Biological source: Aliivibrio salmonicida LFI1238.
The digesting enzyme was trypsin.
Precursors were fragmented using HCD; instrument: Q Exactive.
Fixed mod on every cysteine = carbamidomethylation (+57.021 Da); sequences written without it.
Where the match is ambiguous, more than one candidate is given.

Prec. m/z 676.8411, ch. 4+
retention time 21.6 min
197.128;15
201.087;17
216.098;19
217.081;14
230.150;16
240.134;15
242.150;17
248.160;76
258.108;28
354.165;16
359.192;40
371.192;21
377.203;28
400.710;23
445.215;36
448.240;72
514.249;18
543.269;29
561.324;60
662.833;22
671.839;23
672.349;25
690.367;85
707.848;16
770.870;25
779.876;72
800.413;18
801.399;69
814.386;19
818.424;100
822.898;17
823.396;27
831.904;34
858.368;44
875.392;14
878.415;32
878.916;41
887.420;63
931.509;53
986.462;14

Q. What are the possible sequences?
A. SGSGRPNSDKVGTVTDSQIQEIAETK
Match probability: 0.99
Could also be: none

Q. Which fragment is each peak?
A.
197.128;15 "?"
201.087;17 "internal-AE"
216.098;19 "internal-SQ"
217.081;14 "internal-TD"
230.150;16 "y2-H2O"
240.134;15 "?"
242.150;17 "internal-QI"
248.160;76 "y2"
258.108;28 "internal-QE"
354.165;16 "?"
359.192;40 "y3-H2O"
371.192;21 "internal-IQE"
377.203;28 "y3"
400.710;23 "y7-H2O^2"
445.215;36 "b5"
448.240;72 "y4"
514.249;18 "?"
543.269;29 "b11^2"
561.324;60 "y5"
662.833;22 "b14-H2O^2"
671.839;23 "b14^2"
672.349;25 "?"
690.367;85 "y6"
707.848;16 "?"
770.870;25 "b16-H2O^2"
779.876;72 "b16^2"
800.413;18 "y7-H2O"
801.399;69 "y7-NH3"
814.386;19 "b17-H2O^2"
818.424;100 "y7"
822.898;17 "?"
823.396;27 "b17^2"
831.904;34 "?"
858.368;44 "b9"
875.392;14 "?"
878.415;32 "b18-H2O^2"
878.916;41 "b18-NH3^2"
887.420;63 "b18^2"
931.509;53 "y8"
986.462;14 "b10"

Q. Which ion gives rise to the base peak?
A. m/z 818.424 is assigned as y7, that is, the last 7 residues (QEIAETK), charge 1+.